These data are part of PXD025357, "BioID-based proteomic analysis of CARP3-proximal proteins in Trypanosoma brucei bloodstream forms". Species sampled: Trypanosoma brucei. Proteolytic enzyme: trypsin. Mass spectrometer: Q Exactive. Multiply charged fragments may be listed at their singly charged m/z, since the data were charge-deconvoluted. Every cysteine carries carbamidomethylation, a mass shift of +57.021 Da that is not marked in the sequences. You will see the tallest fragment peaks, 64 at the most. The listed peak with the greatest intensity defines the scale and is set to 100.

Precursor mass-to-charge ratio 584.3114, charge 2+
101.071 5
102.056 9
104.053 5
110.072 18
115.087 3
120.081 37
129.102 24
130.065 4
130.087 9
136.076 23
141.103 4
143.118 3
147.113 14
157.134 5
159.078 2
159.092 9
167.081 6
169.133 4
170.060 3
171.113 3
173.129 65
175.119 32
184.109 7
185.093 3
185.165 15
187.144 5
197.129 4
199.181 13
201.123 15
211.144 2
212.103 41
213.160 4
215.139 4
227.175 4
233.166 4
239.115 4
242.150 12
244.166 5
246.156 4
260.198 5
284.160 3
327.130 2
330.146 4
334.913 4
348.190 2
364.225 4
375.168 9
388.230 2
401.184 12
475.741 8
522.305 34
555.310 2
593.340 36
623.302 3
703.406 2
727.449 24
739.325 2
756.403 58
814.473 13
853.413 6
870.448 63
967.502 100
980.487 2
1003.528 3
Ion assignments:
mz,ion
175.119,y1 +R
522.305,y4 +SFL
593.340,y5 +A
756.403,y6 +Y
870.448,y7 +N
967.502,y8 +P
201.123,b2 +SL
853.413,y7-NH3
475.741,y8-NH3²⁺
173.129,a2
159.078,int AS
184.109,int PN-CO
211.144,int LP
212.103,int PN
348.190,int SFL
375.168,int PNY
120.081,imm. F
136.076,imm. Y
Likeliest peptide: SLPNYASFLR - very high, 99%
Theoretical neutral mass: 1166.6084 Da
Intensity explained: 65%
Cleavages seen: 6 of 9
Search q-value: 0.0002
Protein: Protein transport protein Sec24A, putative (Tb03.5L5.630, Q580T3)
Protein positions: 883-892
Organism: Trypanosoma brucei